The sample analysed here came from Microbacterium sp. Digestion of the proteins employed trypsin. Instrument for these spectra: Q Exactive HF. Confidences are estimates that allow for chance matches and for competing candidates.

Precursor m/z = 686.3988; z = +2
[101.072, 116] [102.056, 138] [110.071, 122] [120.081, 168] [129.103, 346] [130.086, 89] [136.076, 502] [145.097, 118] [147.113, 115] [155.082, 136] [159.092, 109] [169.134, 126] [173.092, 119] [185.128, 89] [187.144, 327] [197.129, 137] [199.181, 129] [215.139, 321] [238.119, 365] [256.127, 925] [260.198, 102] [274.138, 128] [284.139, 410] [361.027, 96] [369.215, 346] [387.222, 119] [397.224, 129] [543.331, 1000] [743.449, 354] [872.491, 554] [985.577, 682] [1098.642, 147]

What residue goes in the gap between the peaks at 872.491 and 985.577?
It works out to 113.086, which fits leucine or isoleucine (L/I) (residue mass 113.084).

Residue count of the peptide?
Length: 12 residues.

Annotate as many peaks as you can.
147.113 (y1) | 260.198 (y2) | 543.331 (y4) | 743.449 (y6) | 872.491 (y7) | 985.577 (y8) | 173.092 (b2) | 274.138 (b3) | 387.222 (b4) | 129.103 (y1-H2O) | 130.086 (y1-NH3) | 155.082 (b2-H2O) | 256.127 (b3-H2O) | 369.215 (b4-H2O) | 145.097 (a2) | 187.144 (int TL-CO) | 197.129 (int TL-H2O) | 215.139 (int TL) | 284.139 (int PW) | 397.224 (int LPW) | 102.056 (E immonium) | 159.092 (W immonium)

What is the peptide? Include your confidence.
ATTLIESLPWLK
Chance of being right: 99%
Other candidates: none close

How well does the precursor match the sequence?
+1.5 ppm, based on a calculated m/z of 686.3978.